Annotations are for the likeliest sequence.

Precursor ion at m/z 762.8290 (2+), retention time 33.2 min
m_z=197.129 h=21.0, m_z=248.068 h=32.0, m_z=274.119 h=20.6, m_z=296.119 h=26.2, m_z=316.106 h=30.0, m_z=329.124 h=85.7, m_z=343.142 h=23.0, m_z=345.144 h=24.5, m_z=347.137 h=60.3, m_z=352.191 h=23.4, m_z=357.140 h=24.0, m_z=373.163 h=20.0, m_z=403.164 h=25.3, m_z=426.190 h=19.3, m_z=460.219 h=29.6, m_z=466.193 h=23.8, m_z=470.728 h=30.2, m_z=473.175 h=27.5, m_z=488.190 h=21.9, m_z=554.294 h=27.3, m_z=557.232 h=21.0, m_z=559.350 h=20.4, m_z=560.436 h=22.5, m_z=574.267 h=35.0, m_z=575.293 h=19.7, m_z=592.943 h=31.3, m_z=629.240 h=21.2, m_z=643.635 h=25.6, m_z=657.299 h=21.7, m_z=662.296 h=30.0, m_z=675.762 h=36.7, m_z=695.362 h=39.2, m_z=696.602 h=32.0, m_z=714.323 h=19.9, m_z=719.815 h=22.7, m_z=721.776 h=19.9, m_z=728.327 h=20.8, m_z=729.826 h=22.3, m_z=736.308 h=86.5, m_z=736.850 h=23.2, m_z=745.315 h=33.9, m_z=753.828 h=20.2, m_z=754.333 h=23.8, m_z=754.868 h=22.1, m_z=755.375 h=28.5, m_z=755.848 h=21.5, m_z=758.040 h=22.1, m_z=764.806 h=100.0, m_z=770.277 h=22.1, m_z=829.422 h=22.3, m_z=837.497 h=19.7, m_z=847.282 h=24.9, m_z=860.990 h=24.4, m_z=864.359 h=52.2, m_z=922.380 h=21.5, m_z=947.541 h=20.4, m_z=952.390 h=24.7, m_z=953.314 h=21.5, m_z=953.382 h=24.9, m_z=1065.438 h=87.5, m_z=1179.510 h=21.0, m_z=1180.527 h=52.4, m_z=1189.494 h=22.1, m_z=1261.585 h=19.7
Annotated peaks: 316.106 y2, 488.190 y4, 736.308 y6, 864.359 y7, 1065.438 y9, 248.068 b2, 347.137 b3, 460.219 b4, 574.267 b5, 329.124 b3-18, 557.232 b5-17, 753.828 precursor-18^2+, 754.333 precursor-18^2+ isotope
Assignment: C[Carbamidomethyl]SVINSQTFATC[Carbamidomethyl]H
Confidence in the match: 99%
Matched intensity: 31%; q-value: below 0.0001; Protein: Mucin-6 (MUC6, Q6W4X9); Neutral mass: 1523.643 Da; Cleavage: one end was not made by the enzyme; Order not fixed by the main ion series: C1-S2, T8-F9, A10-T11, C12-H13

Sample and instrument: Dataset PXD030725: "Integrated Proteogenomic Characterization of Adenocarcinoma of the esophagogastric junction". Sample origin: Homo sapiens. Sample conditions: material: esophagogastric junction tissue. Proteolytic enzyme: trypsin. The mass spectrometer used for acquisition was autoflex.